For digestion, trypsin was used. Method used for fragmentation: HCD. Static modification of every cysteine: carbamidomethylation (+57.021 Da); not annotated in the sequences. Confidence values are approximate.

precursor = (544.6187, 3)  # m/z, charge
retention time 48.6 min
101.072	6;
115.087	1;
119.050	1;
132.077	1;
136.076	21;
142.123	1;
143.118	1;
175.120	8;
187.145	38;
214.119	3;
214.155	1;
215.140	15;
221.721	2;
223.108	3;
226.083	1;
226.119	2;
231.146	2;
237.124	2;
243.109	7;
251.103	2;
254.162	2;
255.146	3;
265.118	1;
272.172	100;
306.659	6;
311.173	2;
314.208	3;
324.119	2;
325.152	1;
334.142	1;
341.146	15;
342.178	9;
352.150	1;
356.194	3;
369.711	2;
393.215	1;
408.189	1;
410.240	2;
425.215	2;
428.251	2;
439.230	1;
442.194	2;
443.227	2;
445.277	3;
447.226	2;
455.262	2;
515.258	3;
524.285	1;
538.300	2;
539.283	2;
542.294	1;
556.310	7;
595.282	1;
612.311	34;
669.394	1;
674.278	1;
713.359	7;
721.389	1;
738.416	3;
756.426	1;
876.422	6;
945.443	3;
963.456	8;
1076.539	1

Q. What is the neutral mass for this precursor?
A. M = (m/z − 1.00728) × 3 = 1630.834 Da.

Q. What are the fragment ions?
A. 101.07 = imm. Q; 136.08 = imm. Y; 175.12 = y1; 187.15 = a2; 214.12 = VN internal; 215.14 = b2; 223.11 = SY-CO internal; 226.12 = PQ internal; 237.12 = YT-CO internal; 243.11 = NQ internal; 251.10 = SY internal; 254.16 = y2-H2O; 255.15 = y2-NH3; 265.12 = YT internal; 272.17 = y2; 306.66 = y5++; 314.21 = b3; 334.14 = SYT-H2O internal; 341.15 = PQD internal; 342.18 = VNQ internal; 352.15 = SYT internal; 356.19 = NQI internal; 410.24 = b4-H2O; 428.25 = b4; 442.19 = TPQD internal; 443.23 = NQIS internal; 455.26 = IVNQ internal; 515.26 = y4; 538.30 = b5-H2O; 539.28 = b5-NH3; 556.31 = b5; 595.28 = y5-NH3; 612.31 = y5; 669.39 = b6; 713.36 = y6; 738.42 = b7-H2O; 756.43 = b7; 876.42 = y7; 945.44 = y8-H2O; 963.46 = y8; 1076.54 = y9

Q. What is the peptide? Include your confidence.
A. TIVNQISYTPQDPR
How sure: very strong, 99%

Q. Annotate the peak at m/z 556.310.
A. The annotation at m/z 556.310 is b5, which stands for the first 5 residues (TIVNQ), charge 1+.

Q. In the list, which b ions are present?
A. b2, b3, b4, b5, b6 and b7.